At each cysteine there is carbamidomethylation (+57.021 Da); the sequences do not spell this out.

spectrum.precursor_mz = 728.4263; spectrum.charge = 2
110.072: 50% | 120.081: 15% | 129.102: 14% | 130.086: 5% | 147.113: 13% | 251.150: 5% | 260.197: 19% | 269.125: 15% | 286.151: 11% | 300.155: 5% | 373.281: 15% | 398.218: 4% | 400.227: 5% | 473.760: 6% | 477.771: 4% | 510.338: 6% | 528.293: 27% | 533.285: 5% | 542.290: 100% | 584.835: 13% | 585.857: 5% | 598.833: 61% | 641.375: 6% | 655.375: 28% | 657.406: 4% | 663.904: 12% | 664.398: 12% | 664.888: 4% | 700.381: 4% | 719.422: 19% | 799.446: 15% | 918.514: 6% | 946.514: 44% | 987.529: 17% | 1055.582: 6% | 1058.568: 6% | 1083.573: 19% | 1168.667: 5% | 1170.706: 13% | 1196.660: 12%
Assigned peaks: [(110.072, "imm. H"), (120.081, "imm. F"), (129.102, "y_1-H2O"), (130.086, "y_1-NH3"), (147.113, "y_1"), (251.150, "internal HL"), (260.197, "y_2"), (269.125, "b_2-NH3"), (286.151, "b_2"), (373.281, "y_3"), (398.218, "internal FHL"), (400.227, "b_7++"), (473.760, "b_8++"), (510.338, "y_4"), (533.285, "b_9-H2O++"), (542.290, "b_9++"), (585.857, "y_10++"), (598.833, "b_10++"), (655.375, "b_11++"), (657.406, "y_5"), (663.904, "y_11++"), (700.381, "b_6"), (719.422, "parent-H2O++"), (799.446, "b_7"), (918.514, "a_8"), (946.514, "b_8"), (1055.582, "a_9"), (1083.573, "b_9"), (1168.667, "a_10"), (1170.706, "y_10"), (1196.660, "b_10")]
Proposed peptides:
- ERPGFIVFHLLK	0.99
Mods: none
Molecular formula: C71H110N18O15
Calculated mass: 1454.8398 Da
Explained intensity: 85%
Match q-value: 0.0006
Cleavage: one end was not made by the enzyme
Order not fixed by the main ion series: P3-I6

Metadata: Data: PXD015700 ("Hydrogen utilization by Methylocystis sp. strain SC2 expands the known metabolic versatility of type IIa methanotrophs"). Derived from Methylocystis hydrogenophila. The proteins were cleaved with trypsin. What were the spectra measured on? Q Exactive.